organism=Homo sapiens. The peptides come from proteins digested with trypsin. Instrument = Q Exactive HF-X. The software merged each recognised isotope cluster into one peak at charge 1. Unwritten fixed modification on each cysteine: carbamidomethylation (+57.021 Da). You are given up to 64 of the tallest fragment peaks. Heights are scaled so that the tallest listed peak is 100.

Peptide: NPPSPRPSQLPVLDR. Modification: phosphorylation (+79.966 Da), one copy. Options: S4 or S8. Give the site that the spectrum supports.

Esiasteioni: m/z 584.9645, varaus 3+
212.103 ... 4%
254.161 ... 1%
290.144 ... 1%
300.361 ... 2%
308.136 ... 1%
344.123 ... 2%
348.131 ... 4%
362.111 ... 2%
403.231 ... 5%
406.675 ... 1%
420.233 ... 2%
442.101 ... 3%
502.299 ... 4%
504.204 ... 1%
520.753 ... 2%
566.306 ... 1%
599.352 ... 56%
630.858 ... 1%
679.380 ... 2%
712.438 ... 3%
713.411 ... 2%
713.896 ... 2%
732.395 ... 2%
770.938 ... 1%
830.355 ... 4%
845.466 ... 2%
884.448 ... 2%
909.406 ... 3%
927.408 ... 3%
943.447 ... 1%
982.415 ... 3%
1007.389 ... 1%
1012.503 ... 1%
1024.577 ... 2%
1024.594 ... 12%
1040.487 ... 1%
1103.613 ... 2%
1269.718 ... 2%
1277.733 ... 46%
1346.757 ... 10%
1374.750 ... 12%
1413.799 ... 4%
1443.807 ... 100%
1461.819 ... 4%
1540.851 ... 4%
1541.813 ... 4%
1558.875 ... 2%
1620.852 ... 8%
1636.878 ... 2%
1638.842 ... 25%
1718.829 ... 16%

The site turns out to be S4: NPPS(ph)PRPSQLPVLDR. Modification at S4 explains y9 at 1024.577 and y11 at 1277.733; modification at S8 does not.

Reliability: 98%
Peak identities:
  1443.807 y13-H3PO4
  599.352 y5
  1277.733 y11
  1638.842 y14
  1346.757 y12-H3PO4
  403.231 y3
  1540.851 y14-H3PO4
  502.299 y4
  212.103 b2
  712.438 y6
  362.111 internal-PPS(ph)
  1024.577 y9
  630.858 y11-NH3++
  254.161 internal-PR
  290.144 y2
  770.938 y14-H3PO4++
  566.306 internal-PRPSQ